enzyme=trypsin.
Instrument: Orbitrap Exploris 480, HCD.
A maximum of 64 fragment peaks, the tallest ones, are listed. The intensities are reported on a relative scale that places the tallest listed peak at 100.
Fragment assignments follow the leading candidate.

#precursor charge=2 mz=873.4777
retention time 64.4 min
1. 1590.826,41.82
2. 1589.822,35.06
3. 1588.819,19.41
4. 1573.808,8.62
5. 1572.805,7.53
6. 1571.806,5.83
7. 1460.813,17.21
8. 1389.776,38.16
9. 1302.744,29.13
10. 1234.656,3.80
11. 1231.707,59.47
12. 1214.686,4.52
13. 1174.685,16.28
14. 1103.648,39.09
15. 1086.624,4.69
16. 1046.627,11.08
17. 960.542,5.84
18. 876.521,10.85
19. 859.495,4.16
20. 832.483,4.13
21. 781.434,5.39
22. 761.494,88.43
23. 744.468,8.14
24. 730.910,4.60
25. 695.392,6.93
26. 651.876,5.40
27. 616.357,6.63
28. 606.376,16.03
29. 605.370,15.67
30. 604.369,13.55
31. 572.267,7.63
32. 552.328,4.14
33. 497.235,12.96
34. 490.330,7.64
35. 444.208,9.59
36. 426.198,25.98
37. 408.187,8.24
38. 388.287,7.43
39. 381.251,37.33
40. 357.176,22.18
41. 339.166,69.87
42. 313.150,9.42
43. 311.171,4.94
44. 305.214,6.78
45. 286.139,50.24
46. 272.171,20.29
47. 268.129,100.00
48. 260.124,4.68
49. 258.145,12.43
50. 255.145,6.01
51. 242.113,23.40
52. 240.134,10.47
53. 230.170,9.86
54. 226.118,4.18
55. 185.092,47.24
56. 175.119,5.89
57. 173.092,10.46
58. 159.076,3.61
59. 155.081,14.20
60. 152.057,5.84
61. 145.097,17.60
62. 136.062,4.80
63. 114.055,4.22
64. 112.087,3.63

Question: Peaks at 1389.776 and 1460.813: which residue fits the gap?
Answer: The step is 71.037; alanine (A) has residue mass 71.037 and matches it.

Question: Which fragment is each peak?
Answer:
mz,ion
112.087,immonium R-NH3
114.055,b1
145.097,int. AT-CO
155.081,int. AT-H2O
159.076,int. AS
173.092,int. AT
175.119,y1
185.092,b2
242.113,int. TAS-H2O
255.145,y2-NH3
258.145,a3
260.124,int. TAS
268.129,b3-H2O
272.171,y2
286.139,b3
305.214,intact tag
339.166,b4-H2O
357.176,b4
426.198,b5-H2O
444.208,b5
490.330,int. GK[TMTpro]
497.235,b6-H2O
552.328,y8 2+
572.267,b7
616.357,y10 2+
651.876,y11 2+
695.392,y12 2+
730.910,y13 2+
744.468,y4-NH3
761.494,y4
781.434,y14 2+
859.495,y5-NH3
876.521,y5
1046.627,y7
1086.624,y8-NH3
1103.648,y8
1174.685,y9
1214.686,y10-NH3
1231.707,y10
1302.744,y11
1389.776,y12
1460.813,y13

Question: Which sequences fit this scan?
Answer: [Acetyl]-AATASAGAGGIDGK[TMTpro]PR
How sure: firm, 99%
Other possibilities: n/a

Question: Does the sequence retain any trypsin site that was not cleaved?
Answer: Zero missed sites.